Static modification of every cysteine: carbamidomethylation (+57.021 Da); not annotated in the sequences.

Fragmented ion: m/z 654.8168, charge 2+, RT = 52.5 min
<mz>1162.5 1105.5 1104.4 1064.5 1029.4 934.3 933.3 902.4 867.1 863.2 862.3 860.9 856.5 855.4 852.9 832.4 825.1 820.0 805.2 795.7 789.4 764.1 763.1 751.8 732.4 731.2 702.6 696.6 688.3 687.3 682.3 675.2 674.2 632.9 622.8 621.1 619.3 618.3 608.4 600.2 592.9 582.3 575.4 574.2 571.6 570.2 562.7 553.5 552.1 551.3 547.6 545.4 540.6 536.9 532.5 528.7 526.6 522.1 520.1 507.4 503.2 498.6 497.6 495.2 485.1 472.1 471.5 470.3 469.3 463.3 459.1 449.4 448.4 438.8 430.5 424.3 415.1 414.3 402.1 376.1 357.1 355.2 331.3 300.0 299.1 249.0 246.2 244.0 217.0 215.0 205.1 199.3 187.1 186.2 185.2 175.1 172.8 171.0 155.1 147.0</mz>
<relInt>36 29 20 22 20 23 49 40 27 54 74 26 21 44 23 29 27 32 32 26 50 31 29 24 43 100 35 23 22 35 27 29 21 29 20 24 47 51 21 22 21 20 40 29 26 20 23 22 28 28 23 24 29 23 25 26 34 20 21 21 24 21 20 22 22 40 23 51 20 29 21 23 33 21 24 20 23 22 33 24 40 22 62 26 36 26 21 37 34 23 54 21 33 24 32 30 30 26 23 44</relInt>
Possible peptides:
1) FGGNAMINEEVK, very strong
Mods: none; Formula: C56H89N15O19S; Monoisotopic mass: 1307.6180 Da; Error: +0.8 ppm; Explained intensity: 22%; From protein: Acetylglutamate kinase (argB, D6GTX9); Precursor neutral mass: 1307.619 Da; Order not shown by the fragments: F1-G2, G3-N4
Peaks accounted for: 147.0 [y1] | 246.2 [y2] | 618.3 [y5] | 731.2 [y6] | 862.3 [y7] | 933.3 [y8] | 1104.4 [y10] | 205.1 [b2] | 376.1 [b4] | 805.2 [b8] | 1162.5 [b11] | 600.2 [y5-H2O] | 1029.4 [y9-H2O] | 244.0 [b3-H2O] | 674.2 [b7-NH3] | 732.4 [y6 iso1]

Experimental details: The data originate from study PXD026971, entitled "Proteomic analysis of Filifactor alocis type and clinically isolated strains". Derived from Filifactor alocis. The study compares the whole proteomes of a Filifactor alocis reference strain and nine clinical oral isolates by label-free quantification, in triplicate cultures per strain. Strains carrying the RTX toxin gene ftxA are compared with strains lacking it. Recorded for this sample: material: cells; medium: fastidious anaerobe agar; time: 3 days; extract: tryptic digest (PreOmics iST). Proteolysis was carried out with trypsin. Spectra from Orbitrap Fusion, fragmentation method HCD. Fragment tolerance: 0.5 m/z.